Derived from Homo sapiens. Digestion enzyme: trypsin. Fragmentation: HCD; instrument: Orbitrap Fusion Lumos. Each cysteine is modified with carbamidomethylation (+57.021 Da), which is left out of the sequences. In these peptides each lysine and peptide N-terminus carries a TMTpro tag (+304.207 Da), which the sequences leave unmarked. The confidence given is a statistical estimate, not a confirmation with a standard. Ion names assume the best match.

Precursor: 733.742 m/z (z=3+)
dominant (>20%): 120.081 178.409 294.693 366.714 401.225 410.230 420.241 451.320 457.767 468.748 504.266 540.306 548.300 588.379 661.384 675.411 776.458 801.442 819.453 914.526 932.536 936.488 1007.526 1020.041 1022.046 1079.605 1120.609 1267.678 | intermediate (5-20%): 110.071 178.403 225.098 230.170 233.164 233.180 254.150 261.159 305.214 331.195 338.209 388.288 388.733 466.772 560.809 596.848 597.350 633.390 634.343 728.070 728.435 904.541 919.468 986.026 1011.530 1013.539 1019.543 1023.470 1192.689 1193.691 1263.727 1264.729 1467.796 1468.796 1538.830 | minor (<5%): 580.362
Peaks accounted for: y1 (451.320) | y2 (588.379) | y2²⁺ (294.693) | y3 (675.411) | y3²⁺ (338.209) | y4 (776.458) | y4²⁺ (388.733) | y5 (936.488) | y5²⁺ (468.748) | y6 (1007.526) | y6²⁺ (504.266) | y7 (1120.609) | y7²⁺ (560.809) | y8 (1267.678) | y8²⁺ (634.343) | y10 (1467.796) | y11 (1538.830) | b1 (420.241) | b2 (548.300) | b3 (661.384) | b5 (819.453) | b6 (932.536) | b7 (1079.605) | b8 (1192.689) | b9 (1263.727) | y5-NH3 (919.468) | b5-H2O (801.442) | b6-H2O (914.526) | a3 (633.390) | a6 (904.541) | precursor-NH3³⁺ (728.070) | internal-SH (225.098) | internal-IF-CO (233.164) | internal-IF (261.159) | Imm-H (110.071) | Imm-F (120.081) | intact tag (305.214) | b8+i (1193.691) | b9+i (1264.729) | y10+i (1468.796)
Sequence: DQLASIFLACTSHK
ID confidence: 0.99
Modifications: only the fixed ones
Calculated monoisotopic mass: 2198.2015 Da
Intensity explained: 73%
Cleavages seen: 13 of 13
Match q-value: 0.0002
Source protein: Probable ATP-dependent RNA helicase DDX52 (DDX52, Q9Y2R4)
Residues: 333-346
Taxon: Homo sapiens
Measured neutral mass: 2198.204 Da
Order taken from the database: none